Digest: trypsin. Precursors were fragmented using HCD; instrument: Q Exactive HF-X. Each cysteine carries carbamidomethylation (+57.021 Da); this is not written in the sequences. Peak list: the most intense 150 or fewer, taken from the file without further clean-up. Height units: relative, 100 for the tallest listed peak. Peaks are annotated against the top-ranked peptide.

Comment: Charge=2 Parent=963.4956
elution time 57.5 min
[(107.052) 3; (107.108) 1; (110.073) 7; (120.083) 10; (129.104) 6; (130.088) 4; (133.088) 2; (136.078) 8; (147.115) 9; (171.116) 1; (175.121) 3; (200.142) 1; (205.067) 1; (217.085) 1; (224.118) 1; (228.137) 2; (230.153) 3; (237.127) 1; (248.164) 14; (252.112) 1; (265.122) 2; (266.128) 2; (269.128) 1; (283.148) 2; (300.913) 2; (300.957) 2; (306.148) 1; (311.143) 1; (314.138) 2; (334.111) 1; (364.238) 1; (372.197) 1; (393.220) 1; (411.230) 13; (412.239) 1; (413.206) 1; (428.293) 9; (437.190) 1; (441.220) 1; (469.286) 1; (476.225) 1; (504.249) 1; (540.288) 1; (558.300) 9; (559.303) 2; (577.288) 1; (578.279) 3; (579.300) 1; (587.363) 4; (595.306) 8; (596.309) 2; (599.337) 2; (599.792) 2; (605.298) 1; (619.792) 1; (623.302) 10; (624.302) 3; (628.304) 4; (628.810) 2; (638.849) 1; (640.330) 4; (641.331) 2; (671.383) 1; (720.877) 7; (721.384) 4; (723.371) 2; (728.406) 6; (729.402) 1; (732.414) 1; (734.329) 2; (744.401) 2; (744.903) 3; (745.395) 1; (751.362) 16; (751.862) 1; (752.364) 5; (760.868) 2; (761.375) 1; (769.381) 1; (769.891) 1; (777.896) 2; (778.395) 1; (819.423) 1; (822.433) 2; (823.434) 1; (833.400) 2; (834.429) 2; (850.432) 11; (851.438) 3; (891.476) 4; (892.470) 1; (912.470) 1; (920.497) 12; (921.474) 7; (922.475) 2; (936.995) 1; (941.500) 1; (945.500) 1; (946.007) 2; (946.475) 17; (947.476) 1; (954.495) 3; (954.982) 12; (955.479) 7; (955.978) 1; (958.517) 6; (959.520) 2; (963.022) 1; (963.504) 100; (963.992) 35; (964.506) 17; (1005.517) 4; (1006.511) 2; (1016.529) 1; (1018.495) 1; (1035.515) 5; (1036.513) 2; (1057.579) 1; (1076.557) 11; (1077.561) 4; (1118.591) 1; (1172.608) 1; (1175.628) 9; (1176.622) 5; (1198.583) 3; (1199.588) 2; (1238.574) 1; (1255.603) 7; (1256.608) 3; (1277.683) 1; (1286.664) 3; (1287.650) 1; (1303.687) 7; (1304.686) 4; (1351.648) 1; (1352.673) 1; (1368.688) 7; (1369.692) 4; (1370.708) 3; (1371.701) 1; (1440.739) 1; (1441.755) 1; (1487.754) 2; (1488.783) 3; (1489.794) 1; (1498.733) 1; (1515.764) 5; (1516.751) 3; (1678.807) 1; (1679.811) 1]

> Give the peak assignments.
147.115 = y1, 248.164 = y2, 411.230 = y3, 558.300 = y4, 671.383 = y5, 728.406 = y6, 891.476 = y7, 1005.517 = y8, 1076.557 = y9, 1175.628 = y10, 1303.687 = y11, 1440.739 = y12, 720.877 = y12(2+), 777.896 = y13(2+), 372.197 = b3, 623.302 = b5, 751.362 = b6, 850.432 = b7, 921.474 = b8, 1035.515 = b9, 1198.583 = b10, 599.792 = b10(2+), 1255.603 = b11, 628.304 = b11(2+), 1368.688 = b12, 1515.764 = b13, 129.104 = y1-H2O, 130.088 = y1-NH3, 230.153 = y2-H2O, 393.220 = y3-H2O, 540.288 = y4-H2O, 1286.664 = y11-NH3, 769.381 = y13-NH3(2+), 734.329 = b6-NH3, 833.400 = b7-NH3, 1018.495 = b9-NH3, 1238.574 = b11-NH3, 619.792 = b11-NH3(2+), 1498.733 = b13-NH3, 595.306 = a5, 723.371 = a6, 822.433 = a7, 1487.754 = a13, 954.495 = p-H2O(2+), 954.982 = p-NH3(2+), 171.116 = VA internal, 200.142 = LN-CO internal, 224.118 = NH-CO internal, 228.137 = LN internal, 237.127 = YT-CO internal, 252.112 = NH internal, 265.122 = YT internal, 266.128 = HQ internal, 283.148 = FY-CO internal, 311.143 = FY internal, 110.073 = imm H, 120.083 = imm F, 136.078 = imm Y, 559.303 = y4 iso1, 596.309 = a5 iso1, 624.302 = b5 iso1, 628.810 = b11(2+) iso1, 721.384 = y12(2+) iso1, 752.364 = b6 iso1, 778.395 = y13(2+) iso1, 823.434 = a7 iso1, 851.438 = b7 iso1, 922.475 = b8 iso1, 955.479 = p-NH3(2+) iso1, 955.978 = p-NH3(2+) iso2, 1006.511 = y8 iso1, 1036.513 = b9 iso1, 1077.561 = y9 iso1, 1176.622 = y10 iso1, 1199.588 = b10 iso1, 1256.608 = b11 iso1, 1304.686 = y11 iso1, 1369.692 = b12 iso1, 1441.755 = y12 iso1

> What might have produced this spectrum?
- [-17.0265]-QFLNHQVANYGLFYTK (99%)

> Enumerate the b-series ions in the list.
b3, b5, b6, b7, b8, b9, b10, b11, b12 and b13.

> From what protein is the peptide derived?
DNA protection during starvation protein (dps, A0A2X0QGW3, Brochothrix thermosphacta), residues 11 to 26; it is shared, with other genes numbering 1.

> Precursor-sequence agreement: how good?
The mass error is +15.3 ppm, as the calculated m/z is 963.4809.

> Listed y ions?
y1, y2, y3, y4, y5, y6, y7, y8, y9, y10, y11, y12 and y13.